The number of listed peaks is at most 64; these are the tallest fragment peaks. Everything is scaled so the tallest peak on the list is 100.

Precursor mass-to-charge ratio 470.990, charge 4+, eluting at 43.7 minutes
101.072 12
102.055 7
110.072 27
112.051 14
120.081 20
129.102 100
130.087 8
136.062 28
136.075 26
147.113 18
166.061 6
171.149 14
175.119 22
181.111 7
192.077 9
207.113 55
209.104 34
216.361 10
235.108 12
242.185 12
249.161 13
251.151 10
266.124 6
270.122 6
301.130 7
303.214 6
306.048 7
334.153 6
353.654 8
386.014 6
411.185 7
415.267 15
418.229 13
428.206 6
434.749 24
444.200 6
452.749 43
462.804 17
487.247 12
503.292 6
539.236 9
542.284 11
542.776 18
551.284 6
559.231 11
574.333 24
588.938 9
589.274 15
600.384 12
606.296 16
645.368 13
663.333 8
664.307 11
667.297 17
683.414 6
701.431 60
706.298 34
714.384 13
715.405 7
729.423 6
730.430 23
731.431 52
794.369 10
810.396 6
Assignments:
101.07,imm Q
102.06,imm E
110.07,imm H
175.12,y1
251.15,b2
270.12,b4++
303.21,y2
334.15,b5++
411.19,b3
503.29,y4
539.24,b4
542.28,y10-H2O++
542.78,y10-NH3++
551.28,y10++
574.33,y5
645.37,y6
663.33,y12-NH3++
667.30,b5
Candidates: {"HLC(cam)QQLQAEQAAAEKR": "99%"}
Modified residues: carbamidomethylation on C3 | Theoretical neutral mass: 1879.9323 Da | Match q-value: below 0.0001 | Order taken from the database: H1-L2, Q7-Q10, A13-E14

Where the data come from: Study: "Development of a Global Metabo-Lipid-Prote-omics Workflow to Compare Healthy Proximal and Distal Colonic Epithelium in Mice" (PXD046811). The sample was obtained from Mus musculus. Sample details: genotype: wild type; health: healthy. Proteins were proteolysed with trypsin. Setup: Q Exactive HF-X, HCD.